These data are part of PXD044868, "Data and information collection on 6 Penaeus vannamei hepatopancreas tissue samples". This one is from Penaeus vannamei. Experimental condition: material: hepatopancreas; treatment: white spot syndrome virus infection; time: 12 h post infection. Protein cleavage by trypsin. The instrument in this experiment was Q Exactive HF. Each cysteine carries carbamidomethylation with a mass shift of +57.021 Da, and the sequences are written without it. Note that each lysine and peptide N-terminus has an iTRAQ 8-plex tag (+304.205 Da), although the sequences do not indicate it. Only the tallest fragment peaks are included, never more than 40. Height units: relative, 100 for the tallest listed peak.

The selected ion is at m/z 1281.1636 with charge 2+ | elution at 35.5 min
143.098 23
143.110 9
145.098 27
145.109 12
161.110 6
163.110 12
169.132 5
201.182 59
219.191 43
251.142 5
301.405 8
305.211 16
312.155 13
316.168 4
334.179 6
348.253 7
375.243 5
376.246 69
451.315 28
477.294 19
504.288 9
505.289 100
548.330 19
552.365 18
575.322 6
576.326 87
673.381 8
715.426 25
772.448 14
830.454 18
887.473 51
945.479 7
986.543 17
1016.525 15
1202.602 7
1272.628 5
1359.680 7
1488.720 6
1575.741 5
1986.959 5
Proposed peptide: AEAPVDVSGGTASVADDYTK
Assignment confidence: 0.99
Modified residues: only the fixed ones; Calculated monoisotopic mass: 2560.3118 Da; Error: +0.3 ppm; Intensity explained: 69%; Bond coverage: 15 of 19; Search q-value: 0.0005; Source protein: Spectrin beta chain (C7M84_024728, A0A423U089); Species: Penaeus vannamei; Neutral mass: 2560.313 Da; Order not fixed by the main ion series: G9-A12, S13-V14
Explained peaks: 451.315 y1, 552.365 y2, 715.426 y3, 830.454 y4, 945.479 y5, 1016.525 y6, 1202.602 y8, 1488.720 y12, 376.246 b1, 505.289 b2, 576.326 b3, 673.381 b4, 772.448 b5, 887.473 b6, 986.543 b7, 1359.680 b12, 348.253 a1, 477.294 a2, 548.330 a3, 1272.628 prec-NH3^2, 312.155 int. PVD, 305.211 cleaved tag